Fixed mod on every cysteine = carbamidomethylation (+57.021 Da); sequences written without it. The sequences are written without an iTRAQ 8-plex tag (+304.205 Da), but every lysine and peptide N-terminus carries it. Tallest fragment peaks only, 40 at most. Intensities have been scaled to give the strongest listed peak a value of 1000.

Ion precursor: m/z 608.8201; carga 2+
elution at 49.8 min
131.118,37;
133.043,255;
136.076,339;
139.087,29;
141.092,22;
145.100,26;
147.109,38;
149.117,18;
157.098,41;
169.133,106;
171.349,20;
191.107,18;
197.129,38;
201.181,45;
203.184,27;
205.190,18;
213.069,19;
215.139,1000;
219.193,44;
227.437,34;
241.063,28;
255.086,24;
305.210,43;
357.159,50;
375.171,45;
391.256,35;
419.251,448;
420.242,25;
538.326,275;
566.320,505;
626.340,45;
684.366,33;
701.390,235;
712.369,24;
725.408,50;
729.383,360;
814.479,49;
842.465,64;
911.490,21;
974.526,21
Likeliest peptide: NFYLCPV - very likely, 95%
Mods: only the fixed ones | Formula: C50[13C]7H85N12[15N]O14S | Matched intensity: 81% | Backbone bonds with an ion: 5 of 6 | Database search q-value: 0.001 | Order taken from the database: P6-V7
Interpreted peaks: 215.139 (y2), 375.171 (y3), 419.251 (b1), 566.320 (b2), 729.383 (b3), 842.465 (b4), 197.129 (y2-H2O), 357.159 (y3-H2O), 391.256 (a1), 538.326 (a2), 701.390 (a3), 133.043 (imm C(cam)), 136.076 (imm Y), 305.210 (cleaved tag)

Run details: The sample was obtained from Capra hircus. Recorded for this sample: strain: Anhui white goat; material: ovary; itraq mix: prepubertal and pubertal ovaries. Digestion enzyme: trypsin. Analysis was carried out on Q Exactive HF.